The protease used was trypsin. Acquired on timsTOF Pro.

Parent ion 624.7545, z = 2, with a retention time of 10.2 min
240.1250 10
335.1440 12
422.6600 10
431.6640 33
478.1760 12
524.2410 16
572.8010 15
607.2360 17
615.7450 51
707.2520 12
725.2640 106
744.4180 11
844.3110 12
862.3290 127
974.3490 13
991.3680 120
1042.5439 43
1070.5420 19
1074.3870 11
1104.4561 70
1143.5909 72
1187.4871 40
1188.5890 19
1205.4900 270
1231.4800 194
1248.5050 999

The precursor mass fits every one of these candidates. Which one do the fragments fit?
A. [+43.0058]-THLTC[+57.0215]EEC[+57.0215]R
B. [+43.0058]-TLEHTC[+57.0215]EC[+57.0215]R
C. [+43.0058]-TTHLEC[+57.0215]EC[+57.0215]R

Option B.

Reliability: probable
Fragment ions: 335.1440 is y_2 | 725.2640 is y_5 | 862.3290 is y_6 | 431.6640 is y_6++ | 991.3680 is y_7 | 1104.4561 is y_8 | 524.2410 is b_4 | 1074.3870 is b_8 | 707.2520 is y_5-H2O | 844.3110 is y_6-H2O | 422.6600 is y_6-H2O++ | 974.3490 is y_7-NH3 | 615.7450 is precursor-H2O++ | 1248.5050 is precursor